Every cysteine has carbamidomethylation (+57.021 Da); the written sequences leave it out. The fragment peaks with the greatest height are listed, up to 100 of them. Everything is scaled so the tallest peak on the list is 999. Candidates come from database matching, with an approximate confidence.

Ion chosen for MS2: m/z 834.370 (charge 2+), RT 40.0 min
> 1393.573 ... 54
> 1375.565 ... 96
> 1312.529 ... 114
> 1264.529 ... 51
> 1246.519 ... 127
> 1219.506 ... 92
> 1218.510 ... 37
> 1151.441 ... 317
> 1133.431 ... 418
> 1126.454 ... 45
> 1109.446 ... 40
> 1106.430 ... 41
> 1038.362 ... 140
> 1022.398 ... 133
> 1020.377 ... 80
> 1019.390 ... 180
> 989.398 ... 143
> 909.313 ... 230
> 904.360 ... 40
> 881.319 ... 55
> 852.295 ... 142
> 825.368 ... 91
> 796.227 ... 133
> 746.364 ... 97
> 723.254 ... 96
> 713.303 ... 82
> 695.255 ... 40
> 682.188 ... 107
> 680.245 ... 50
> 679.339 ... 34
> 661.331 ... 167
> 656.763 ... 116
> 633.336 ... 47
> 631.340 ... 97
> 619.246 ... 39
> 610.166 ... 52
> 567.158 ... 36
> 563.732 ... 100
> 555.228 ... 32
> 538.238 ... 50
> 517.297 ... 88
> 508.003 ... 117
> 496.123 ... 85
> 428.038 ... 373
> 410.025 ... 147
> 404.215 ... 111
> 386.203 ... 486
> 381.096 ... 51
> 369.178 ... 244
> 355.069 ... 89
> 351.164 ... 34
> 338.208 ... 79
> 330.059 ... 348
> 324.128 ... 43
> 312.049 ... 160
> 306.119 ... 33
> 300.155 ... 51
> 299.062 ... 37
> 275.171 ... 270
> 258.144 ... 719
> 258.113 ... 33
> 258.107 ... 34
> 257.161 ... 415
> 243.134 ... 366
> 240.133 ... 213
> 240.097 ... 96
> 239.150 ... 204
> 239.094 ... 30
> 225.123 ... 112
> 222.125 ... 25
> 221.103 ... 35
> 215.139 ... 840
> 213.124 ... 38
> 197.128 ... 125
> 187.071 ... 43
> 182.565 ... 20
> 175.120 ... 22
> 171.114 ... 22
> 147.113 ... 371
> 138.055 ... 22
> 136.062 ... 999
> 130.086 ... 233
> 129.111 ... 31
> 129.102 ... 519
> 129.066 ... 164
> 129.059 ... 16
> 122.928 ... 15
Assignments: y1-H2O (129.10); y1-NH3 (130.09); y1 (147.11); LG internal (171.11); GE internal (187.07); a2 (215.14); b2-H2O (225.12); EQ-H2O internal (240.10); b2 (243.13); y2-H2O (257.16); EQ internal (258.11); y2-NH3 (258.14); y2 (275.17); LGE internal (300.16); GEH-H2O internal (306.12); GEH internal (324.13); b3-H2O (338.21); HY[Phospho] internal (381.10); y3-H2O (386.20); y3 (404.22); HY[Phospho]D internal (496.12); y4 (517.30); y8++ (563.73); GEHY[Phospho] internal (567.16); HY[Phospho]DN internal (610.17); y9-H2O++ (619.25); y5 (631.34); y10++ (656.76); b6-H2O (661.33); b6 (679.34); y11++ (713.30); y6 (746.36); p-H2O++ (825.37); b7-H2O (904.36); y7 (989.40); b8-H2O (1019.39); y8-NH3 (1109.45); y8 (1126.45); b9-H2O (1133.43); b9 (1151.44); b10-H2O (1246.52); b10 (1264.53); y10 (1312.53); b11-H2O (1375.57); b11 (1393.57)
What it could be: {"EILGEHY[Phospho]DNIEQK": "almost certain, 99%"}
PTMs: phosphorylation on Y7
Chemical formula: C69H107N18O28P
Explained intensity: 60%
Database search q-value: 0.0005
Observed mass: 1666.725 Da

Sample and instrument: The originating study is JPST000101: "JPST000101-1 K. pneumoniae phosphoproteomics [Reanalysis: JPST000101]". Origin (species): Klebsiella pneumoniae. Phosphoproteomics of bacteria using a phosphopeptide enrichment protocol designed to identify over 1000 phosphopeptides from a single bacterial sample, used to define serine/threonine phosphorylation motifs. Sample conditions: extract: phosphopeptide enrichment. The sample was digested using trypsin. Data were collected on TripleTOF 5600.